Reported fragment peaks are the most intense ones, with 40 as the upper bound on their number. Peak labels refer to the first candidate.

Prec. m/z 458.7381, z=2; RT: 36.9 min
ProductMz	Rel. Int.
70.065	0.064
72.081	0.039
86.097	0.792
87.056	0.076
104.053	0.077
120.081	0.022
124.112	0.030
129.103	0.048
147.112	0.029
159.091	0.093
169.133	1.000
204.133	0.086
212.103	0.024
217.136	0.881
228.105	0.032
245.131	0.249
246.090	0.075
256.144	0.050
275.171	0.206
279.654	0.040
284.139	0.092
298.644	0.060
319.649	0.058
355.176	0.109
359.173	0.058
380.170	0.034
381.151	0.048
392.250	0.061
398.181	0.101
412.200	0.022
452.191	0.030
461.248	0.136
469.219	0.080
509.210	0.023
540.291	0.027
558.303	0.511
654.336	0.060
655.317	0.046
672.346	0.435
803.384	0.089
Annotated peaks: 147.11: y1, 204.13: y2, 275.17: y3, 461.25: y4, 558.30: y5, 279.65: y5++, 672.35: y6, 803.38: y7, 245.13: b2, 359.17: b3, 129.10: y1-H2O, 655.32: y6-NH3, 217.14: a2, 212.10: int NP, 246.09: int MN, 256.14: int PW-CO, 284.14: int PW, 355.18: int PWA, 398.18: int NPW, 412.20: int PWAG, 469.22: int NPWA, 70.07: imm P, 86.10: imm L/I, 87.06: imm N, 104.05: imm M, 159.09: imm W
Putative IDs:
- LMNPWAGK - 0.99
Elemental formula: C42H65N11O10S
Precursor error: -2.2 ppm
Bond coverage: 7 of 7
Protein: Asl1-like glycosyl hydrolase catalytic domain-containing protein (SMACR_02417, A0A8S8ZEA5)
Organism: Sordaria macrospora
Precursor neutral mass: 915.462 Da

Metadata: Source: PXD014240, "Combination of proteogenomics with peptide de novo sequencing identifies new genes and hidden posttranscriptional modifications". Biological source: Sordaria macrospora. Enzyme: trypsin.